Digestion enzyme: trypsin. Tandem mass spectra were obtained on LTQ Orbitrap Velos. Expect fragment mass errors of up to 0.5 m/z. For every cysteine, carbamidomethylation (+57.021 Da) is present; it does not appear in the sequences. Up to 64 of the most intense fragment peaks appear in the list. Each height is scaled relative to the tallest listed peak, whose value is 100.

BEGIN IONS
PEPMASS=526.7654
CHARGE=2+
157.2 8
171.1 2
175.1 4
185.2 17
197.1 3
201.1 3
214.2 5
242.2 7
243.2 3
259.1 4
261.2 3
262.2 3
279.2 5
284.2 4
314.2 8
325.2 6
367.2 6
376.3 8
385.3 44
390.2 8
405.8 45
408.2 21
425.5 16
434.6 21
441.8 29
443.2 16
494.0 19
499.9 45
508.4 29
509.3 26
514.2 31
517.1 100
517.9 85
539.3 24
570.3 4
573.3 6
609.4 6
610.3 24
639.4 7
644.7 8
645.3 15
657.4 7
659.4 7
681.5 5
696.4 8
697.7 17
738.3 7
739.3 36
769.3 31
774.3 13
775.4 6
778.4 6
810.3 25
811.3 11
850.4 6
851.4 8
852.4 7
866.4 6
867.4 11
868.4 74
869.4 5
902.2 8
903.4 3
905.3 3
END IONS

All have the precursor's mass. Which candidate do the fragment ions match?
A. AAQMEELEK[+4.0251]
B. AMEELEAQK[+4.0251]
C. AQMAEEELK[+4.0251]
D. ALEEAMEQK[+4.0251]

(D)
The matched b and y ions number 2 for A, 5 for B, 2 for C and 14 for D.

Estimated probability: 99%
What each peak is:
279.2  y2 +QK[+4.0251]
408.2  y3 +E
539.3  y4 +M
610.3  y5 +A
739.3  y6 +E
868.4  y7 +E
185.2  b2 +AL
314.2  b3 +E
443.2  b4 +E
514.2  b5 +A
645.3  b6 +M
774.3  b7 +E
902.2  b8 +Q
262.2  y2-NH3
390.2  y3-H2O
850.4  y7-H2O
851.4  y7-NH3
157.2  a2
517.9  precursor-H2O++
775.4  b7 M+1
869.4  y7 M+1
903.4  b8 M+1